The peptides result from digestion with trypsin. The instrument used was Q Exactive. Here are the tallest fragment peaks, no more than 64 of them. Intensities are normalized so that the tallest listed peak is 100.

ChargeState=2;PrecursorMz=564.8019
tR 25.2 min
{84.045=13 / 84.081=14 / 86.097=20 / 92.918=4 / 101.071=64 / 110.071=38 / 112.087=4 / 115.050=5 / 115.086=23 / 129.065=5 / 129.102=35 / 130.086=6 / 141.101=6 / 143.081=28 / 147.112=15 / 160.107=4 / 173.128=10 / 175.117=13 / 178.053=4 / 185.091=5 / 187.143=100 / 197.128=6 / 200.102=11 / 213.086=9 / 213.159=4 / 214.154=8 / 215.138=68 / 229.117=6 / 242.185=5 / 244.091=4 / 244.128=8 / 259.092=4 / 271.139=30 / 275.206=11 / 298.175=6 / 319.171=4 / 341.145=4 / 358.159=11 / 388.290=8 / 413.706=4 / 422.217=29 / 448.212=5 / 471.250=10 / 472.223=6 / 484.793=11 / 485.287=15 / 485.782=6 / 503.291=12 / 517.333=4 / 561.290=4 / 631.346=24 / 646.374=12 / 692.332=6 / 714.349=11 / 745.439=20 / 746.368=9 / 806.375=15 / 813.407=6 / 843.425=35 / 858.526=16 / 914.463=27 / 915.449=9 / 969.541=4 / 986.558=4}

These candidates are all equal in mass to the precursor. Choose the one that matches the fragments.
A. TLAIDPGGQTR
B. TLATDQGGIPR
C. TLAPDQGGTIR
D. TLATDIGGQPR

C

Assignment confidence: 99%
Identified fragments:
84.045,imm Q-NH3
86.097,imm L/I
101.071,imm Q
112.087,imm R-NH3
175.117,y1
187.143,a2
197.128,b2-H2O
215.138,b2
341.145,internal-PDQ
413.706,y8-NH3 2+
422.217,y8 2+
503.291,y5
631.346,y6
746.368,y7
843.425,y8
914.463,y9
Probable second peptide in the scan: AAQIVEELKK (2+, m/z 564.83): b2 143.081, y1 147.112, b3 271.139, y2 275.206, y3 388.290, y4 517.333, y5 646.374, y6 745.439, y7 858.526